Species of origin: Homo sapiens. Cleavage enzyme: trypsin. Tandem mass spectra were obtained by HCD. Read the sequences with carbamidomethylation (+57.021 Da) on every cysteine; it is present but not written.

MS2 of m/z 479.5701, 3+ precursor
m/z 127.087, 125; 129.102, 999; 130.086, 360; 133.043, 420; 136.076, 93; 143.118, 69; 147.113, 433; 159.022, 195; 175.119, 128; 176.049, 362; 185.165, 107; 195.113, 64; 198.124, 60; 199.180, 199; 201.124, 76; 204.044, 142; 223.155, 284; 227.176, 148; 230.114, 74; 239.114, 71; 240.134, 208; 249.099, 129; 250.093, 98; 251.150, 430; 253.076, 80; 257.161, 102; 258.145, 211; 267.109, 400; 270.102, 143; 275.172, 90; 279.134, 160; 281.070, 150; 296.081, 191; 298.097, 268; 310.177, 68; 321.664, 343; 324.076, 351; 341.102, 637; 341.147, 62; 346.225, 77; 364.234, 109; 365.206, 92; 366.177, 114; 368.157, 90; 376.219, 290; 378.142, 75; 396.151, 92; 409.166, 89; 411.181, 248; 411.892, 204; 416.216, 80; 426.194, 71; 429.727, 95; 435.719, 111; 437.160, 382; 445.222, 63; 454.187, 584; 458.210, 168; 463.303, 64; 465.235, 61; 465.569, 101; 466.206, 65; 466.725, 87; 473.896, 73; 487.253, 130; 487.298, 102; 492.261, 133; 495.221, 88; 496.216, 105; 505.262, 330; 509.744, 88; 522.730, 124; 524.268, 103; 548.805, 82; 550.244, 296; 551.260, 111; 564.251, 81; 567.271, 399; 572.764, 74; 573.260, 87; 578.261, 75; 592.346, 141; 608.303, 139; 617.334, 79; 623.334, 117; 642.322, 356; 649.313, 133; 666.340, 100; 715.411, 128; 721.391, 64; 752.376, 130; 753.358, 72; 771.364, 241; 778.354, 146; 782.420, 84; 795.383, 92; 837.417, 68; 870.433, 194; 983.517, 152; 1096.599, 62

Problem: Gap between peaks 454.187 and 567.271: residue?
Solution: Between the peaks lies a gap of 113.084, matching leucine or isoleucine (L/I), for which the residue mass is 113.084.

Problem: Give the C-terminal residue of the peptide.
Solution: Lysine, K.

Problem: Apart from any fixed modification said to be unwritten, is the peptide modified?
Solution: Yes. What should be reported: carbamylation on the N-terminus.

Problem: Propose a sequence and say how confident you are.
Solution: [+43.0058]-CHLLVEHETQK
Assignment confidence: very strong

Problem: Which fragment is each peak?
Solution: 129.102 -> y1-H2O, 341.102 -> b2, 454.187 -> b3, 147.113 -> y1, 133.043 -> imm C(cam), 567.271 -> b4, 176.049 -> a1, 130.086 -> y1-NH3, 642.322 -> y5, 321.664 -> y5 2+, 505.262 -> y4, 376.219 -> y3, 771.364 -> y6, 258.145 -> y2-NH3, 411.892 -> y10 3+, 870.433 -> y7, 983.517 -> y8, 204.044 -> b1, 492.261 -> y8 2+, 487.253 -> y4-H2O, 366.177 -> int VEH, 435.719 -> y7 2+, 364.234 -> int HLL, 496.216 -> int HETQ, 257.161 -> y2-H2O, 666.340 -> b5, 396.151 -> int EHE, 795.383 -> b6, 275.172 -> y2, 368.157 -> int HET, 495.221 -> int VEHE, 466.725 -> b7 2+, 548.805 -> y9 2+, 617.334 -> y10 2+, 378.142 -> int EHE-H2O, 572.764 -> b9-H2O 2+, 473.896 -> precursor-NH3 3+, 753.358 -> y6-H2O, 426.194 -> a3, 463.303 -> int HLLV, 1096.599 -> y9